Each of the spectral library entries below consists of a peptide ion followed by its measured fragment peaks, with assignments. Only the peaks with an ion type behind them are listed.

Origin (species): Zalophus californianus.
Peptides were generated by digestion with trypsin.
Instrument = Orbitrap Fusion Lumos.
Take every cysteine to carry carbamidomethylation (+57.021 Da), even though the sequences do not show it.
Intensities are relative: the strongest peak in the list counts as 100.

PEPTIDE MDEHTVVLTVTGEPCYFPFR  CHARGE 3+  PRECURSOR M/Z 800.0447
102.0552	7	immonium E
104.0531	6	immonium M
110.0716	13	immonium H
120.0813	7	immonium F
136.0762	38	immonium Y
159.0770	8	int(TG)
173.1293	9	int(TV-28)
175.1196	11	y1
187.0720	5	int(GE)
201.1244	8	int(TV)
230.0970	11	int(PC-28)
258.0921	19	int(PC)
267.1106	5	int(EH)
288.1206	5	int(TGE)
402.2159	13	y3-17
419.2423	24	y3
421.1559	7	int(PCY)
493.7335	21	y7(2+)
504.7472	5	b9-18(2+)
513.1789	6	b4
513.7519	4	b9(2+)
566.3087	20	y4
568.2262	5	int(PCYF)
596.2158	7	b5-18
614.2264	16	b5
685.3005	4	a6
695.2850	21	b6-18
713.2958	23	b6
729.3739	24	y5
812.3635	34	b7
889.4067	23	y6
925.4470	18	b8
986.4583	100	y7
1008.4850	27	b9-18
1026.4971	13	b9
1107.5522	7	b10-18
1115.5110	6	y8
1172.5220	24	y9
1273.5702	20	y10
Est. probability: 99%

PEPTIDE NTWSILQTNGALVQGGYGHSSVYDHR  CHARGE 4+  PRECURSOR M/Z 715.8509
101.0706	10	immonium Q
110.0711	10	immonium H
136.0757	19	immonium Y
159.0918	27	immonium W
173.1287	17	int(SI-28)
175.1192	21	y1
188.1032	15	a2
198.0876	6	b2-18
201.1237	13	int(SI)
216.0984	20	b2
228.1353	5	int(VQ)
242.1506	11	int(LQ)
243.1095	7	int(NGA)
246.1273	8	int(WS-28)
274.1222	12	int(WS)
312.1793	100	y2
384.1644	8	b3-18
402.1796	6	b3
471.2016	12	b4-18
584.2886	12	b5-18
590.2712	9	y4
667.8022	19	y12(2+)
697.3679	6	b6-18
722.8282	9	y13-18(2+)
723.3222	29	y13-17(2+)
731.8302	9	y13(2+)
776.3727	14	y6
781.3689	17	y14(2+)
837.9103	13	y15(2+)
863.4088	24	y7
901.9399	6	y17(2+)
1057.4908	11	y9
1334.6034	14	y12
1462.6604	9	y13
Est. probability: 99%

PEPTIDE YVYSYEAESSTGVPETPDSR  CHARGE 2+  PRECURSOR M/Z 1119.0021
136.0758	26	immonium Y
235.1443	18	a2
251.1040	8	int(YS)
262.1516	41	y2
575.2792	11	y5
801.3770	100	y7
900.4579	10	y8
957.4698	16	y9
1145.5419	12	y11
1232.5702	21	y12
1361.6281	11	y13
1432.6660	16	y14
1561.7158	16	y15
Est. probability: 99%

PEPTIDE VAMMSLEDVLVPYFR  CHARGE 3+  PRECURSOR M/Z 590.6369
104.0531	3	immonium M
120.0811	18	immonium F
136.0762	15	immonium Y
143.1184	5	a2
171.1136	7	b2
173.1290	3	int(SL-28)
175.1196	14	y1
185.1657	4	int(VL-28)
201.1246	3	int(SL)
213.1607	2	int(VL)
233.1296	6	int(PY-28)
245.0788	2	int(ED)
261.1248	5	int(PY)
291.6569	18	y4(2+)
302.1549	7	b3
305.1624	4	y2-17
322.1891	4	y2
408.1951	2	int(PYF)
433.1936	2	b4
445.1952	4	int(SLED)
468.2256	2	y3-17
485.2537	12	y3
502.2162	2	b5-18
520.2310	2	b5
565.2809	8	y4-17
582.3066	100	y4
615.3052	3	b6-18
633.3153	3	b6
681.3748	26	y5
762.3502	3	b7
794.4595	19	y6
859.3768	3	b8-18
877.3823	15	b8
893.5271	3	y7
976.4523	3	b9
1008.5551	4	y8
1137.6089	2	y9
Est. probability: 99%

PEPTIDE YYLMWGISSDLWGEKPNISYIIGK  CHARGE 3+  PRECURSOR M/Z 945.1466
129.1026	17	y1-18
136.0762	70	immonium Y
147.1134	7	y1
159.0923	26	immonium W
186.1245	6	y2-18
204.1353	30	y2
212.1041	7	int(PN)
244.1094	12	int(WG)
249.1613	7	int(YL-28)
277.1566	9	int(YL)
290.0994	8	int(SSD)
290.1343	8	int(MW-28)
299.1408	100	a2
317.2202	25	y3
318.1291	9	int(MW)
325.1891	8	int(PNI)
327.1360	94	b2
357.1932	5	int(WGI)
364.1889	5	int(ISY)
373.1546	4	int(WGE)
375.1509	9	int(MWG)
403.1856	7	int(ISSD)
412.2228	3	a3
430.3055	9	y4
440.2200	32	b3
488.2359	8	int(LMWG)
575.2849	8	int(PNISY)
593.3703	4	y5
680.4023	9	y6
688.3684	10	int(PNISYI)
954.0078	5	y17(2+)
1004.5814	26	y9
1039.0580	6	y19(2+)
1188.6130	6	y21-18(2+)
1318.7415	18	y12
1504.8201	10	y13
Est. probability: 99%

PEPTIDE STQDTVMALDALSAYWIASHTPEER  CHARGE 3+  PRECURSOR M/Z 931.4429
101.0712	32	immonium Q
136.0762	22	immonium Y
159.0924	18	immonium W
161.0928	14	a2
171.0772	32	b2-18
175.1197	21	y1
189.0879	16	b2
201.1245	11	int(TV)
203.0861	14	int(MA)
229.1197	9	int(LD)
230.1152	12	int(TQ)
244.0943	36	int(QD)
299.1382	21	b3-18
300.1572	39	int(ALD)
304.1636	29	y2
316.1546	8	y5(2+)
327.1323	37	int(TQD-18)
345.1427	27	int(TQD)
371.1947	23	int(ALDA)
414.1655	9	b4-18
431.1985	15	int(MALD)
432.1771	15	b4
511.2572	8	y9-18(2+)
513.2358	11	y4-17
515.2147	15	b5-18
530.2609	73	y4
533.2263	16	b5
613.3051	10	y10(2+)
614.2847	19	b6-18
631.3089	36	y5
768.3680	32	y6
855.4009	56	y7
908.4318	8	y8-18
926.4384	100	y8
1039.5225	66	y9
1225.6008	69	y10
1388.6648	46	y11
1389.6676	53	y11 M+1
1459.7037	26	y12
1460.7035	31	y12 M+1
1546.7330	54	y13
1547.7382	67	y13 M+1
1659.8157	15	y14
1660.8215	20	y14 M+1
1730.8607	8	y15
1731.8583	12	y15 M+1
Est. probability: 99%